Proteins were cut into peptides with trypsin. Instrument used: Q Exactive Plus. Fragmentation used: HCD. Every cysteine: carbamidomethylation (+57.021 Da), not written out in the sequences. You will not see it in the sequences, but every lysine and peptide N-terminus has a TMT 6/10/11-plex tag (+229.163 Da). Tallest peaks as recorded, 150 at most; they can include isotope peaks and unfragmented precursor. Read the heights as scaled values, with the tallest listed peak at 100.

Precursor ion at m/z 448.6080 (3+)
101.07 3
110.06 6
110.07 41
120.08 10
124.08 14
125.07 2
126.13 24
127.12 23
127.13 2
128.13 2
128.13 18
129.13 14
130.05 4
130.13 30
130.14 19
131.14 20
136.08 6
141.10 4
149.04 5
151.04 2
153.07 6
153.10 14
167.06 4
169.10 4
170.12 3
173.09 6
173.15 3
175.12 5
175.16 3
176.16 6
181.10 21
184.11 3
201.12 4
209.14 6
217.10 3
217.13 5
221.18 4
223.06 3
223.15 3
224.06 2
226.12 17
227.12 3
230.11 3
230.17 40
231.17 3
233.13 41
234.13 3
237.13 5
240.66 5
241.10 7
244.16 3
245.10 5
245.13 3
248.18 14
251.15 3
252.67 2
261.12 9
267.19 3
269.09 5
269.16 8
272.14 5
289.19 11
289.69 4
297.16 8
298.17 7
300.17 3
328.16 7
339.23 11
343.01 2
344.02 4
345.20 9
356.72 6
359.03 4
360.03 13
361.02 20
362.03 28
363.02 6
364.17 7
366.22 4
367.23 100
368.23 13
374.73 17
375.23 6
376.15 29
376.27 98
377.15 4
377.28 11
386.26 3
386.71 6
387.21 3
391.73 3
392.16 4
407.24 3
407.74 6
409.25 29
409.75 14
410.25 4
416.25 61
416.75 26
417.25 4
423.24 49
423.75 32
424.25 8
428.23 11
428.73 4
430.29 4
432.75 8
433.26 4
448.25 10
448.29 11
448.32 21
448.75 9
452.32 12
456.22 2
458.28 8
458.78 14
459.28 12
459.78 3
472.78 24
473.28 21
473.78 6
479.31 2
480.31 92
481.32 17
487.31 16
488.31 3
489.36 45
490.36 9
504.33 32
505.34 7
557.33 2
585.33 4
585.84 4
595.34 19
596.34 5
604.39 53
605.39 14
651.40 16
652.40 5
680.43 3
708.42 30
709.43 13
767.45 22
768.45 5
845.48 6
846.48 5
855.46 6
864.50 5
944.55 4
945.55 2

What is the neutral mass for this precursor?
Multiplying (m/z − 1.00728) by 3 gives a neutral mass of 1342.802 Da.

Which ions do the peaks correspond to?
110.07 [H immonium] | 126.13 [tag reporter] | 127.12 [tag reporter] | 127.13 [tag reporter] | 128.13 [tag reporter] | 128.13 [tag reporter] | 129.13 [tag reporter] | 130.13 [tag reporter] | 130.14 [tag reporter] | 131.14 [tag reporter] | 136.08 [Y immonium] | 230.17 [tag ion] | 231.17 [tag ion isotope] | 240.66 [b2^2+] | 289.19 [b3^2+] | 289.69 [b3^2+ isotope] | 339.23 [a1] | 367.23 [b1] | 368.23 [b1 isotope] | 376.15 [internal PYD] | 376.27 [y1] | 377.15 [internal PYD isotope] | 377.28 [y1 isotope] | 428.23 [b5^2+] | 428.73 [b5^2+ isotope] | 432.75 [y5^2+] | 433.26 [y5^2+ isotope] | 452.32 [a2] | 480.31 [b2] | 481.32 [b2 isotope] | 489.36 [y2] | 490.36 [y2 isotope] | 604.39 [y3] | 605.39 [y3 isotope] | 767.45 [y4] | 768.45 [y4 isotope] | 855.46 [b5] | 864.50 [y5]

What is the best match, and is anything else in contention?
HIPYDIK, high, 99%